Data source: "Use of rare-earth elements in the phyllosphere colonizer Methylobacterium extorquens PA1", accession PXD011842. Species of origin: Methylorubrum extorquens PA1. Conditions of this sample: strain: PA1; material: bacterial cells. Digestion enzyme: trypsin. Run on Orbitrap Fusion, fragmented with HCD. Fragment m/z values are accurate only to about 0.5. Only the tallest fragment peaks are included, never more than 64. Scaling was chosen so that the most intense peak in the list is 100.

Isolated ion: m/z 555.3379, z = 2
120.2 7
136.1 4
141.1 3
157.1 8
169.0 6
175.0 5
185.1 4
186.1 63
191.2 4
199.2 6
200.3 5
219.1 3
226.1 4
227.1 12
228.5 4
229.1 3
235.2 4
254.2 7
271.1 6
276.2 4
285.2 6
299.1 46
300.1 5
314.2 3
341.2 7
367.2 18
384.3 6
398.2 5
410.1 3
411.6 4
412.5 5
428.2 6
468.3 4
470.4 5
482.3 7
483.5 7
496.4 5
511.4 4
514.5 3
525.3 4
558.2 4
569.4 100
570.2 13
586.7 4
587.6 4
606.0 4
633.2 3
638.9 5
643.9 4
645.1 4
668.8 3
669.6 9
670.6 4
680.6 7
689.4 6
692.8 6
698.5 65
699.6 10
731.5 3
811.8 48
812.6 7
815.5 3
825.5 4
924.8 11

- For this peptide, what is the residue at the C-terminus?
  That is arginine (R).

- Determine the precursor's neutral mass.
  That works out to 1108.661 Da: (m/z − 1.00728) × 2.

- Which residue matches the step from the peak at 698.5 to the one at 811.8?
  Difference 113.3, in line with leucine or isoleucine (L/I) (residue mass 113.1).

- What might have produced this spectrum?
  ANLLEPLLAR, very high

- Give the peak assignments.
    569.4 y5
  698.5 y6
  811.8 y7
  924.8 y8
  186.1 b2
  299.1 b3
  412.5 b4
  157.1 y1-H2O
  169.0 b2-NH3
  384.3 a4
  699.6 y6+i
  812.6 y7+i

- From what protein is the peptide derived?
  AAA family ATPase (BK022_17935, A0A1S1P4R8), residues 398 to 407.